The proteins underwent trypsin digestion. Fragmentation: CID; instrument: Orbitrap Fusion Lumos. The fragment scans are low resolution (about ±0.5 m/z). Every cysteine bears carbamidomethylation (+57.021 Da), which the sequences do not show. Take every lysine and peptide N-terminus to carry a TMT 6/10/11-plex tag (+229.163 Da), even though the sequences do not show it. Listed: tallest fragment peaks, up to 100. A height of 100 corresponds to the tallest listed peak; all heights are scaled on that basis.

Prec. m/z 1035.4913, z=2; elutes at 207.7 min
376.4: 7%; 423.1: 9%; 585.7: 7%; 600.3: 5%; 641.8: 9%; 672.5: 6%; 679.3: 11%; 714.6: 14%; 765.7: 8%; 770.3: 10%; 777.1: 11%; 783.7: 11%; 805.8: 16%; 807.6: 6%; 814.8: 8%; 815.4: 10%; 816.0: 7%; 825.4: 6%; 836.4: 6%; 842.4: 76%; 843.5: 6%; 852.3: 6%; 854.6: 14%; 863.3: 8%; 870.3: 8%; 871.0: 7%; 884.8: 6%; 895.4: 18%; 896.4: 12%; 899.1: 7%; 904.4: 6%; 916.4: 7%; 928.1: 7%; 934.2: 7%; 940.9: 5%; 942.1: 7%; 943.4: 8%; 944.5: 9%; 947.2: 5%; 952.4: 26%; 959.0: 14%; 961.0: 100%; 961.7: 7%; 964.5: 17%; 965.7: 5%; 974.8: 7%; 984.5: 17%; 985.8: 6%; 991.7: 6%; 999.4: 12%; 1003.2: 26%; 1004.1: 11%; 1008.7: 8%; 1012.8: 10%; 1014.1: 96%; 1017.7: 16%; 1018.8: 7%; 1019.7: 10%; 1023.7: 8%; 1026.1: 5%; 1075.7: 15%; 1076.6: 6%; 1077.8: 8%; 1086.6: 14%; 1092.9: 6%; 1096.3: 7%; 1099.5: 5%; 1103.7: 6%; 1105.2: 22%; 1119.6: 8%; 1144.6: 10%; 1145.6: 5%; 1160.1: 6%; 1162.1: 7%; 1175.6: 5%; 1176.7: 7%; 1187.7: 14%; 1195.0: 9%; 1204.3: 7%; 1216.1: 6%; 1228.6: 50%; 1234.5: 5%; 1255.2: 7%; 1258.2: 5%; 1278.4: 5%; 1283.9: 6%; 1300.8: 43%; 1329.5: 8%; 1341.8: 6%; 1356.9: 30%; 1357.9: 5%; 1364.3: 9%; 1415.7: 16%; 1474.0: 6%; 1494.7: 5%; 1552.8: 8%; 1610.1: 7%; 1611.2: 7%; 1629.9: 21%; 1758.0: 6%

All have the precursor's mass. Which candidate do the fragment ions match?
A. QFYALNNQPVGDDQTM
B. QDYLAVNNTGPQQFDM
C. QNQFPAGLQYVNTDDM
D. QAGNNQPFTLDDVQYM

D
Looking at matched b and y ions, we get 2 for A, 1 for B, 2 for C and 13 for D.

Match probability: 99%
Ion assignments:
- b4, 600.3
- b5, 714.6
- y6, 770.3
- b6-NH3, 825.4
- b6, 842.4
- b6 iso1, 843.5
- y8, 984.5
- b8, 1086.6
- b9, 1187.7
- y10, 1228.6
- b10, 1300.8
- y11, 1356.9
- y11 iso1, 1357.9
- b11, 1415.7
- b13, 1629.9
- b14, 1758.0